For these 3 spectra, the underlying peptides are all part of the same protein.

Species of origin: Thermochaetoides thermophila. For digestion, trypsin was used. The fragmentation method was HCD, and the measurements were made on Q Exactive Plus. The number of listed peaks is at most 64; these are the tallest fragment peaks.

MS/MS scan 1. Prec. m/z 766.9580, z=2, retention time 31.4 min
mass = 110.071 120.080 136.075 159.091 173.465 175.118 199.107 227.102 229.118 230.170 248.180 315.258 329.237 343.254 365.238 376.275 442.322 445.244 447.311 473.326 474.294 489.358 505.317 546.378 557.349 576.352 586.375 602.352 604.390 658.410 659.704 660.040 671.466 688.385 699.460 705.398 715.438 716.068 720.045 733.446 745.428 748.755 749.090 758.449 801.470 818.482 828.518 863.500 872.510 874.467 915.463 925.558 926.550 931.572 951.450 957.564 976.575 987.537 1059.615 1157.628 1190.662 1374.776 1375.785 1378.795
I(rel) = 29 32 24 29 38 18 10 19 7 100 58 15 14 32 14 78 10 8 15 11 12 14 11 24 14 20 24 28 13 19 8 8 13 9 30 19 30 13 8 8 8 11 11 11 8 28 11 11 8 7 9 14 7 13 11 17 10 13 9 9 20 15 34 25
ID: [+229.1629]-LMQIIEAEK[+229.1629] (confidence 0.99)
Explained peaks:
m/z 230.17: tag ion
m/z 315.26: a1
m/z 343.25: b1
m/z 376.28: y1
m/z 474.29: b2
m/z 505.32: y2
m/z 576.35: y3
m/z 602.35: b3
m/z 705.40: y4
m/z 715.44: b4
m/z 758.45: parent-NH3++
m/z 818.48: y5
m/z 828.52: b5
m/z 931.57: y6
m/z 957.56: b6
m/z 1059.62: y7
m/z 1157.63: b8
m/z 1190.66: y8

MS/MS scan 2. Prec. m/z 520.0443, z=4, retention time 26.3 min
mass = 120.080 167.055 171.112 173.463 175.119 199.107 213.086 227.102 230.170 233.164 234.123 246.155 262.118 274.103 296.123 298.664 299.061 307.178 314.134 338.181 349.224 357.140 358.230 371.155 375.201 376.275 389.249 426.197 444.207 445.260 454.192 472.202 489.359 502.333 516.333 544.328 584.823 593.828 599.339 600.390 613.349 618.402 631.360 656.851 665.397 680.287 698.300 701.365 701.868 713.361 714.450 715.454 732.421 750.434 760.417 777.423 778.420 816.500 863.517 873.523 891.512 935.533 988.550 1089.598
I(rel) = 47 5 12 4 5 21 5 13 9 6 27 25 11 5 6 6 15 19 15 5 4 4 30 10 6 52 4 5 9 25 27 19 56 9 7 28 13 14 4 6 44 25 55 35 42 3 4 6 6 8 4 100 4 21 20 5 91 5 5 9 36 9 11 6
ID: [+229.1629]-TNVSFIPTDGTPELK[+229.1629] (confidence 0.99)
Explained peaks:
m/z 120.08: F immonium
m/z 171.11: int. PT-CO
m/z 199.11: int. PT
m/z 227.10: int. PE
m/z 230.17: tag ion
m/z 274.10: int. TDG
m/z 296.12: int. PTD-H2O
m/z 314.13: int. PTD
m/z 349.22: y4-H2O++
m/z 358.23: y4++
m/z 371.16: int. PTDG
m/z 376.28: y1
m/z 445.26: b2
m/z 472.20: int. PTDGT
m/z 489.36: y2
m/z 516.33: a3
m/z 544.33: b3
m/z 584.82: y9-H2O++
m/z 593.83: y9++
m/z 600.39: y3-H2O
m/z 613.35: b4-H2O
m/z 618.40: y3
m/z 631.36: b4
m/z 715.45: y4
m/z 750.43: a5
m/z 760.42: b5-H2O
m/z 778.42: b5
m/z 816.50: y5
m/z 863.52: a6
m/z 873.52: y6
m/z 891.51: b6

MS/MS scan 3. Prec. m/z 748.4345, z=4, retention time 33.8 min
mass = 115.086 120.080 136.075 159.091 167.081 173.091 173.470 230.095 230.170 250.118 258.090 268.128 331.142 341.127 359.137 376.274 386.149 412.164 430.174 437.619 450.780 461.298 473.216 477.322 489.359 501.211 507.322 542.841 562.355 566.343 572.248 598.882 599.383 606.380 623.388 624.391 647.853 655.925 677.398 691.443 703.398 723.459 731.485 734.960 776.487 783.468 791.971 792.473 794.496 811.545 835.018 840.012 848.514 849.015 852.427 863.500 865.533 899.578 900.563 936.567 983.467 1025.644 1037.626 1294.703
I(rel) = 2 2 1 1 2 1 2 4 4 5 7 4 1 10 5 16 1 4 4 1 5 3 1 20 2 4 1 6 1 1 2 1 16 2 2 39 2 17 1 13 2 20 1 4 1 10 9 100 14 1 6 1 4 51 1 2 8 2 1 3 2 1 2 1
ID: [+229.1629]-TK[+229.1629]PDLALLASDIPC[+57.0215]TAAAVFTK[+229.1629] (confidence 0.99)
Explained peaks:
m/z 120.08: F immonium
m/z 173.09: int. TA
m/z 230.10: int. PC[+57.0215]-CO
m/z 230.17: tag ion
m/z 258.09: int. PC[+57.0215]
m/z 341.13: int. PC[+57.0215]T-H2O
m/z 359.14: int. PC[+57.0215]T
m/z 376.27: y1
m/z 430.17: int. PC[+57.0215]TA
m/z 450.78: b4++
m/z 477.32: y2
m/z 501.21: int. PC[+57.0215]TAA
m/z 507.32: b5++
m/z 542.84: b6++
m/z 572.25: int. PC[+57.0215]TAAA
m/z 599.38: b7++
m/z 606.38: y3-H2O
m/z 624.39: y3
m/z 647.85: y10++
m/z 655.93: b8++
m/z 691.44: b9++
m/z 723.46: y4
m/z 734.96: b10++
m/z 776.49: y5-H2O
m/z 783.47: b11-H2O++
m/z 792.47: b11++
m/z 794.50: y5
m/z 840.01: b12-H2O++
m/z 848.51: y6-NH3
m/z 849.02: b12++
m/z 865.53: y6
m/z 936.57: y7
m/z 1037.63: y8
m/z 1294.70: y10

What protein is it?
Arginine biosynthesis bifunctional protein ArgJ, mitochondrial (CTHT_0066530, G0SGJ3, Chaetomium thermophilum).

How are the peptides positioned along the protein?
TKPDLALLASDIPCTAAAVFTK (92-113), TNVSFIPTDGTPELK (418-432), LMQIIEAEK (645-653).

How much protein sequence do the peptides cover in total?
Residue count: 46 covered of 803 total (6%).